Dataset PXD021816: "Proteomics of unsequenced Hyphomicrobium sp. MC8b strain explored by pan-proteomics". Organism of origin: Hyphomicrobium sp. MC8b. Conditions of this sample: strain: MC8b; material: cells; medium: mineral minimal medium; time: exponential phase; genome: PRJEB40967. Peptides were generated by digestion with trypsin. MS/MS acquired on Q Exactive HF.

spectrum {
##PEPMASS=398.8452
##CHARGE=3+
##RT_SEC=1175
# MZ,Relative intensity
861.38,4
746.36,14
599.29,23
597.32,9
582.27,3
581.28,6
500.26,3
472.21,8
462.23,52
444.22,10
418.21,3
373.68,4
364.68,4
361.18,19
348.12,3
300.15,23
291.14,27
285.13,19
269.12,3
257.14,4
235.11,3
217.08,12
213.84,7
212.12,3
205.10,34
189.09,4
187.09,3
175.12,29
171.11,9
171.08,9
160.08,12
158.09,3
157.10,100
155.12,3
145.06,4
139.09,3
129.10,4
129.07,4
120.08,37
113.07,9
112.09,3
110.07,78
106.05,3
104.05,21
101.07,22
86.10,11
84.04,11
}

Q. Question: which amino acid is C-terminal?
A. The residue is arginine (R).

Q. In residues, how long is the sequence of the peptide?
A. 10 residues in total.

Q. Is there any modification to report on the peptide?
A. No reportable modification.

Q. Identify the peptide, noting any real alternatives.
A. TMTDFHTGER, 0.99

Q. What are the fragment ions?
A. [(84.04, "imm E-H2O"), (104.05, "imm M"), (110.07, "imm H"), (112.09, "imm R-NH3"), (120.08, "imm F"), (158.09, "y1-NH3"), (175.12, "y1"), (189.09, "TD-CO internal"), (205.10, "a2"), (217.08, "TD internal"), (257.14, "FH-CO internal"), (285.13, "FH internal"), (291.14, "y5-H2O 2+"), (300.15, "y5 2+"), (348.12, "MTD internal"), (361.18, "y3"), (364.68, "y6-H2O 2+"), (373.68, "y6 2+"), (444.22, "y4-H2O"), (462.23, "y4"), (581.28, "y5-H2O"), (582.27, "y5-NH3"), (599.29, "y5"), (746.36, "y6"), (861.38, "y7")]

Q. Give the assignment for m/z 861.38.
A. The ion y7 accounts for m/z 861.38: the last 7 residues (DFHTGER), charge 1+.